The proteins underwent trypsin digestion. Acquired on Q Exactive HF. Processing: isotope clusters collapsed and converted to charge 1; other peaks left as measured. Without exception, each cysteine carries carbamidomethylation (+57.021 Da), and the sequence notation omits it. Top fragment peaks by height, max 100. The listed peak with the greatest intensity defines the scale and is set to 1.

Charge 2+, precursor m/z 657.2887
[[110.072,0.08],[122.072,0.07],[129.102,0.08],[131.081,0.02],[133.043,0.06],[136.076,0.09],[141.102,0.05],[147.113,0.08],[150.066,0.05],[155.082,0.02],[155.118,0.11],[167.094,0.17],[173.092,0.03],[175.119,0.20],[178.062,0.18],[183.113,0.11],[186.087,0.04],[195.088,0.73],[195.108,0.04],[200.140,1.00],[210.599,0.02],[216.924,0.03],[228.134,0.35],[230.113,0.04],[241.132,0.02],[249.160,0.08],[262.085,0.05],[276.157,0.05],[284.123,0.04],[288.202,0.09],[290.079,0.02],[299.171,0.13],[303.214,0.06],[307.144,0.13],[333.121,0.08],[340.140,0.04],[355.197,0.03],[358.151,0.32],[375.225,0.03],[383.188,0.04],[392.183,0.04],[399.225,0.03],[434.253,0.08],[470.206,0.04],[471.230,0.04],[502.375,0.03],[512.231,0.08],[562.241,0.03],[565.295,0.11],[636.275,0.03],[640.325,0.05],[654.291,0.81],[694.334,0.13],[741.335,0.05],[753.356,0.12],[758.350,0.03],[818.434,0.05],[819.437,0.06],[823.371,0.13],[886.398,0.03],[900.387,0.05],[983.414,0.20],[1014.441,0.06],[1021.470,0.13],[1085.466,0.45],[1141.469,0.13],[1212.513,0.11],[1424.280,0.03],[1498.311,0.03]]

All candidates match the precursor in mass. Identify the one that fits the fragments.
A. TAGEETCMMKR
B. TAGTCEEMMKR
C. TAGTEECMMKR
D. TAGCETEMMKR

B, i.e. TAGTCEEMMKR. Number of matched b and y ions: 8 for A, 11 for B, 9 for C and 9 for D.

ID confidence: secure
Fragment ions:
- 175.119: y1
- 303.214: y2
- 434.253: y3
- 565.295: y4
- 694.334: y5
- 823.371: y6
- 983.414: y7
- 1141.469: y9
- 1212.513: y10
- 173.092: b2
- 230.113: b3
- 562.241: y9-H2O 2+
- 155.082: b2-H2O
- 133.043: imm(C(cam))